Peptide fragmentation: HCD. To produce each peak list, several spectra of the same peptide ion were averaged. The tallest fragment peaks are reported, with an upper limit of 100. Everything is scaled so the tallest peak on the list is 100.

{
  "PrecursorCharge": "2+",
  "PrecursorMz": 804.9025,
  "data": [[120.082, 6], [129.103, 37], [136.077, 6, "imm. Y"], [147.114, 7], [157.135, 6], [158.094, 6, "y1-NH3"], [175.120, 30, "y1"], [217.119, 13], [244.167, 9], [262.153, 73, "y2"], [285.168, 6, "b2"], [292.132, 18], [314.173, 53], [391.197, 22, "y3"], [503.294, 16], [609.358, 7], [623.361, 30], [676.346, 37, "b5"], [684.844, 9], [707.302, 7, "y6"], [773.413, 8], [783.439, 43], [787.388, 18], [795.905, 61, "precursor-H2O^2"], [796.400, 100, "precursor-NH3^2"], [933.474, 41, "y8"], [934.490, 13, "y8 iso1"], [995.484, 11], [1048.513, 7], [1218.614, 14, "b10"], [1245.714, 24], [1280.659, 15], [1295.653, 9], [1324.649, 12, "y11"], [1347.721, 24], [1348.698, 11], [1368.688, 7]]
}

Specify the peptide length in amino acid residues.
13 residues long.

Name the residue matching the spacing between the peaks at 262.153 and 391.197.
The gap amounts to 129.044; the matching residue is glutamate (E) at residue mass 129.043.

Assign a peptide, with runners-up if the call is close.
* QRYLDLISNDESR - near certain